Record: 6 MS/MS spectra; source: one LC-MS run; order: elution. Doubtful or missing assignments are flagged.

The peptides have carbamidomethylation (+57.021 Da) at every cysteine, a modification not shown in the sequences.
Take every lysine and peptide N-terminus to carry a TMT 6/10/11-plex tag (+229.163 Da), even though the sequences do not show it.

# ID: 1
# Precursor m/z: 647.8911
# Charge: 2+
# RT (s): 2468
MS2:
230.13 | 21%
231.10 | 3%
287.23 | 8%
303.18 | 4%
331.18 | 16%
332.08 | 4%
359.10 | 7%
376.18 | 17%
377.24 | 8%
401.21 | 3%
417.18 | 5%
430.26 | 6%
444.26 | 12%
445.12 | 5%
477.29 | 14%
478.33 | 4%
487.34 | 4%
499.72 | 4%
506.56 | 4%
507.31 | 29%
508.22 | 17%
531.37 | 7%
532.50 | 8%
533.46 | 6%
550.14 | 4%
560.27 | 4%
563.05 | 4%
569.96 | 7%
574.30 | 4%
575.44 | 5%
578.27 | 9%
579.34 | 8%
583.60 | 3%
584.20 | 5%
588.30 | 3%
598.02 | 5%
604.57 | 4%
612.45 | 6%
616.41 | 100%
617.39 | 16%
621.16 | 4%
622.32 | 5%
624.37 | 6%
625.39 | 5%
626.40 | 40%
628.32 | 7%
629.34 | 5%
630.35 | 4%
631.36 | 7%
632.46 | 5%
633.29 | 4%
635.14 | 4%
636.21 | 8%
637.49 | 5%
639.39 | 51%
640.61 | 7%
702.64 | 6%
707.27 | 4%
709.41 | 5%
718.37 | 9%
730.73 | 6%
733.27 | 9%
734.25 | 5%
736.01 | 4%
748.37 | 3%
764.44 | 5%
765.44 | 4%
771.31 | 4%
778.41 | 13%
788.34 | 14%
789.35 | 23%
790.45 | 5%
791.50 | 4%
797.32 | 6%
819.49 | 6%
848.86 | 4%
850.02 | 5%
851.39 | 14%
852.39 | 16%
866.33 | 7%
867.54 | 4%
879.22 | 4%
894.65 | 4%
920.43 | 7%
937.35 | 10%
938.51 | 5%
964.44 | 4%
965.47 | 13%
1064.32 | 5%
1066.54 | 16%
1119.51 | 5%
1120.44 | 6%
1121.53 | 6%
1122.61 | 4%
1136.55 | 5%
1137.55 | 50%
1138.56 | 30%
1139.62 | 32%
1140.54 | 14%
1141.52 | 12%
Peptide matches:
1) TLSDATTK - 75%
Observed mass: 1293.768 Da
Peak assignments: 376.18 y1+, 477.29 y2+, 578.27 y3+, 764.44 y5+, 851.39 y6+, 964.44 y7+, 331.18 b1+, 444.26 b2+, 531.37 b3+, 560.27 y3-H2O+, 631.36 y4-H2O+, 628.32 b4-H2O+, 303.18 a1+, 445.12 b2+ M+1, 478.33 y2+ M+1

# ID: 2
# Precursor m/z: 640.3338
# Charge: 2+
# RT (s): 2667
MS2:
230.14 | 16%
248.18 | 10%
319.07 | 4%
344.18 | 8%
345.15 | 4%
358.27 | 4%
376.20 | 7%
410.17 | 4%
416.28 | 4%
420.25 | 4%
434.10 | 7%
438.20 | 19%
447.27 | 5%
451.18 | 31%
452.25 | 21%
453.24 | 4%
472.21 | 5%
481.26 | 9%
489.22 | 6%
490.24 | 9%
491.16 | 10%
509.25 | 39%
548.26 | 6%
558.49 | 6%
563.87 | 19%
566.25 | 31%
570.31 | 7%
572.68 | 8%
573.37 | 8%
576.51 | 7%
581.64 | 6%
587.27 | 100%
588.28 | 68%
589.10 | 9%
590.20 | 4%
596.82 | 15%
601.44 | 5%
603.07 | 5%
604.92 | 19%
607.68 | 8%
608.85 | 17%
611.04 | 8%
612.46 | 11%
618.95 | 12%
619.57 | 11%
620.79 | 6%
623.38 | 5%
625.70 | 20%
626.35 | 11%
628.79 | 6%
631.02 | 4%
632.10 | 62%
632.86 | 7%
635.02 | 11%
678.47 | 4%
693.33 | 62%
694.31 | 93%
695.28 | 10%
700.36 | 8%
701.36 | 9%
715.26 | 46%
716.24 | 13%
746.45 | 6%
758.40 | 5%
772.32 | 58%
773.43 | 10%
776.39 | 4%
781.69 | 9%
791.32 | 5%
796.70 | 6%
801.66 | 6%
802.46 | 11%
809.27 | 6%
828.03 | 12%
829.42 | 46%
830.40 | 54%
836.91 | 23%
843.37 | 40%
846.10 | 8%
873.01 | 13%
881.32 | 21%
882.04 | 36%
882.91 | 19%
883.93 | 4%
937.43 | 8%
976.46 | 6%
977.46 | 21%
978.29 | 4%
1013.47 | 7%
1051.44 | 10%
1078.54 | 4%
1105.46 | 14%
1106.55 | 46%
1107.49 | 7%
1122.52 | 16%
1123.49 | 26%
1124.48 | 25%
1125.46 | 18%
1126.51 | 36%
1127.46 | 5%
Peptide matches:
1) NQDLEFER - 80%
Observed mass: 1278.653 Da
Peak assignments: 451.18 y3+, 693.33 y5+, 344.18 b1+, 472.21 b2+, 587.27 b3+, 700.36 b4+, 829.42 b5+, 976.46 b6+, 1105.46 b7+, 434.10 y3-NH3+, 791.32 y6-NH3+, 570.31 b3-NH3+, 632.10 parent-NH3++

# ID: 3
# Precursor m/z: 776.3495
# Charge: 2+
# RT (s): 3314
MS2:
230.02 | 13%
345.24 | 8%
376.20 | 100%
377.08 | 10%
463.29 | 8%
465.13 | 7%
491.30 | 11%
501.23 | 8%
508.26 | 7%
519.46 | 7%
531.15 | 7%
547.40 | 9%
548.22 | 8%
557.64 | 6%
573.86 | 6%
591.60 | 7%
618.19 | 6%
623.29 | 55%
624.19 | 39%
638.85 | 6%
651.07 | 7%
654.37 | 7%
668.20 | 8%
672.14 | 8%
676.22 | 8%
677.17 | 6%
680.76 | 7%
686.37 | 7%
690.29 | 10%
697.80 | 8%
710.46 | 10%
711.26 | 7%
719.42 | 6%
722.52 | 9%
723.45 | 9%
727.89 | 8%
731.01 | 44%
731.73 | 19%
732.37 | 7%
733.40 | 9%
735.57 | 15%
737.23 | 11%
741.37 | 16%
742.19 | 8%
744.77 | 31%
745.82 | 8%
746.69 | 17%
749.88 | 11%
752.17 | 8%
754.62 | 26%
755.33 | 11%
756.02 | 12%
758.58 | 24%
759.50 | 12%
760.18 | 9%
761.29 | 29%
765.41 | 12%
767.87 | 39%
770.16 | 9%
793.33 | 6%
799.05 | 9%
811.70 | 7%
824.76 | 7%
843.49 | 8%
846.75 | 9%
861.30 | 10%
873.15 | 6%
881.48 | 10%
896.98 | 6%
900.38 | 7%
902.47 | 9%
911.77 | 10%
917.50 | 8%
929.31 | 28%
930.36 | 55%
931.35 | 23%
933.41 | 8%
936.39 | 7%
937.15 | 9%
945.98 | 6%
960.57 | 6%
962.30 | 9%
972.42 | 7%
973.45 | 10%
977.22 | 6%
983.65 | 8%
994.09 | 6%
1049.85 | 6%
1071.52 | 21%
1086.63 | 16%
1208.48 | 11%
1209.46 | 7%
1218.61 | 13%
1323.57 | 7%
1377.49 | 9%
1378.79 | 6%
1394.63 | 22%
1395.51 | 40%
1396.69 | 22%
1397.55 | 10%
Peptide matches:
1) DYDSTCVFCR - 45%
Observed mass: 1550.684 Da
Peak assignments: 741.37 y5+, 929.31 y7+, 345.24 b1+, 508.26 b2+, 623.29 b3+, 710.46 b4+, 1377.49 b9+, 793.33 b5-H2O+, 742.19 y5+ M+1

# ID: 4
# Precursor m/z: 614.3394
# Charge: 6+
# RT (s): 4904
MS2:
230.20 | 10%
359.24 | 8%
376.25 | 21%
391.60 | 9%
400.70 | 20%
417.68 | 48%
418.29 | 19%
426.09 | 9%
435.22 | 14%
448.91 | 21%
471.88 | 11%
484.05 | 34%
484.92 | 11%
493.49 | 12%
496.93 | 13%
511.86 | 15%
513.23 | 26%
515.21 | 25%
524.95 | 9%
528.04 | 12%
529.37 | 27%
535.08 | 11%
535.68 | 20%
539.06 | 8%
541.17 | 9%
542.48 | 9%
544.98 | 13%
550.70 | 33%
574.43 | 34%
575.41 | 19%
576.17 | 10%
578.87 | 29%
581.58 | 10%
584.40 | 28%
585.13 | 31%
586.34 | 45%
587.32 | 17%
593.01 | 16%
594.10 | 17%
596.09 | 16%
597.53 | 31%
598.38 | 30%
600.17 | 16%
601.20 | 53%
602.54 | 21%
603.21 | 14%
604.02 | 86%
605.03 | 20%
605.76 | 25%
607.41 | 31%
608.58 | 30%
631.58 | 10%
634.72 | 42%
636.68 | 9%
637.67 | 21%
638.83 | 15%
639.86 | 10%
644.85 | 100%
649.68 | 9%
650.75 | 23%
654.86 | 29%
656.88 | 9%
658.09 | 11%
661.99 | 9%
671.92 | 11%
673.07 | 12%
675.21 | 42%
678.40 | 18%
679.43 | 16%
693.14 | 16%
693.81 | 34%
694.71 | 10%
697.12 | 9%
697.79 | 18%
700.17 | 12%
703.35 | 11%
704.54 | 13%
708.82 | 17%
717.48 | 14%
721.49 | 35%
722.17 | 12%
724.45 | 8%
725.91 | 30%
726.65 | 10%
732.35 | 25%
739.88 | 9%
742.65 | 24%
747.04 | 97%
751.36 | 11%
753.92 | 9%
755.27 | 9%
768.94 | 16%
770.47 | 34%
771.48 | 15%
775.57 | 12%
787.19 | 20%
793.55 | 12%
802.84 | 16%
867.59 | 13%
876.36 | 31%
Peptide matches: unassigned
Observed mass: 3679.993 Da

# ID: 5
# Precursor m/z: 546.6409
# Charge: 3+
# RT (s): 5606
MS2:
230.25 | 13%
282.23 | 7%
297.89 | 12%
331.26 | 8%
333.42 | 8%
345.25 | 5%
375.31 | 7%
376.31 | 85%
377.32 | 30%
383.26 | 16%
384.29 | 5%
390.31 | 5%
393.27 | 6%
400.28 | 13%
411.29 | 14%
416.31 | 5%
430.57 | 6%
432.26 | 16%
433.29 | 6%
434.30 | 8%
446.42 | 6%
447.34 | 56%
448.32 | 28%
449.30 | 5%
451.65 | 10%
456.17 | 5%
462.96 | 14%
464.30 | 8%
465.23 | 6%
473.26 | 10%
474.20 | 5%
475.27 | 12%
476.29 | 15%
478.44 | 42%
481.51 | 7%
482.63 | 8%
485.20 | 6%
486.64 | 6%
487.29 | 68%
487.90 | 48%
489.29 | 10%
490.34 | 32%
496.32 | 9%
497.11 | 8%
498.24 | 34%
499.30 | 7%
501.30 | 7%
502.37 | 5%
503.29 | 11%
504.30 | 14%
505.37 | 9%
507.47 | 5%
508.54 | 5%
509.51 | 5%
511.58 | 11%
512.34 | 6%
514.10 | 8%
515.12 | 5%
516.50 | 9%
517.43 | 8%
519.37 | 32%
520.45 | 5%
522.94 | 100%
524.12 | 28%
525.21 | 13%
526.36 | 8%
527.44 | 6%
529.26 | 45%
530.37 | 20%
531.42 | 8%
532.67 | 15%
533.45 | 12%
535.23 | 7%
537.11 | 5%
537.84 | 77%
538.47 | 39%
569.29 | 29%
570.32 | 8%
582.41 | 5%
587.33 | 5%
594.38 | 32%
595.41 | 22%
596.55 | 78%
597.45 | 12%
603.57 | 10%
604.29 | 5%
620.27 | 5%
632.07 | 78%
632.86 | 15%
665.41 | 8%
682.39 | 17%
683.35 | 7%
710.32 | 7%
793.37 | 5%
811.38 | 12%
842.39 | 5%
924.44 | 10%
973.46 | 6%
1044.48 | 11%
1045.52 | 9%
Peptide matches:
1) WDEELAAFAK - 98%
Intensity explained: 38%; Backbone bonds with an ion: 6 of 9; Organism: Homo sapiens; Observed mass: 1636.901 Da
Peak assignments: 376.31 y1+, 447.34 y2+, 594.38 y3+, 297.89 y3++, 665.41 y4+, 416.31 b1+, 451.65 b5++, 973.46 b6+, 487.29 b6++, 1044.48 b7+, 522.94 b7++, 596.55 b8++, 632.07 b9++, 478.44 b6-H2O++, 503.29 a2+, 377.32 y1+ M+1, 1045.52 b7+ M+1

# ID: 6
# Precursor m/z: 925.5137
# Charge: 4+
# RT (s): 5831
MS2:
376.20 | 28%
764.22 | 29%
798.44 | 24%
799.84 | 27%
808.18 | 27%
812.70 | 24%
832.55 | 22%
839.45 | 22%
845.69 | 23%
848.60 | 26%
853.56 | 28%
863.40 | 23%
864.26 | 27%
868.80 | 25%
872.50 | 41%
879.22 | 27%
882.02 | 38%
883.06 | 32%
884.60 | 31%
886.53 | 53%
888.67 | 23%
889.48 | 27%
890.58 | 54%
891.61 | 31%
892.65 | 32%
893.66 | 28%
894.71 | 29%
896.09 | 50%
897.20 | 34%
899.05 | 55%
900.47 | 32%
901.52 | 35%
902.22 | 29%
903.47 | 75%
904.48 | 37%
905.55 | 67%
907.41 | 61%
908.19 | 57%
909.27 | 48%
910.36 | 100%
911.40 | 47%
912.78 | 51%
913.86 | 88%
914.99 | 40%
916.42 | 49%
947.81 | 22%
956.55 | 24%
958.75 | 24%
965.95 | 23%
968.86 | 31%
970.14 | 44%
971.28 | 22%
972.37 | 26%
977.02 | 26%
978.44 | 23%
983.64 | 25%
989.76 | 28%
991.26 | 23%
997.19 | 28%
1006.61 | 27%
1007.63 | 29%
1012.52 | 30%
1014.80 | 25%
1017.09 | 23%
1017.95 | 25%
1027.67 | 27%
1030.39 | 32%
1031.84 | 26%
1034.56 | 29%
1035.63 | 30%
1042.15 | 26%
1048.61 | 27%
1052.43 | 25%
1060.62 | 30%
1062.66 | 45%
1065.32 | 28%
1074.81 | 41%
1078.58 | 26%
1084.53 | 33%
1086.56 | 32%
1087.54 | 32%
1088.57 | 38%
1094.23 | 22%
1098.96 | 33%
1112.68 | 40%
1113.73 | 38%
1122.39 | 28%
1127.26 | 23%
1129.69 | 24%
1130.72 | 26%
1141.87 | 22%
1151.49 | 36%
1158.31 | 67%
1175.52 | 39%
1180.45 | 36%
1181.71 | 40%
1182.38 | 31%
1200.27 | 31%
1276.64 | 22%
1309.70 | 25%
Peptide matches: unassigned
Observed mass: 3698.026 Da

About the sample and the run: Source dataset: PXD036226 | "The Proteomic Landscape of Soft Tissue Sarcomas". The sample comes from Homo sapiens. Proteomic profiling of formalin-fixed paraffin-embedded tumour specimens from 321 soft tissue sarcoma patients across 11 histological subtypes, to find molecular subgroups and prognostic signatures. Samples were multiplexed with TMT 11-plex alongside a pooled reference channel and fractionated, so each run holds a mix of patients. Sample conditions: material: formalin-fixed paraffin-embedded tumour tissue; clinical group: soft tissue sarcoma; mixed: 10 sarcoma patient samples plus pooled reference; fraction: high-pH fraction 05. Enzyme: trypsin. Instrument: Orbitrap Fusion Lumos (fragmentation by CID). MS2 resolution: low (0.5 m/z tolerance).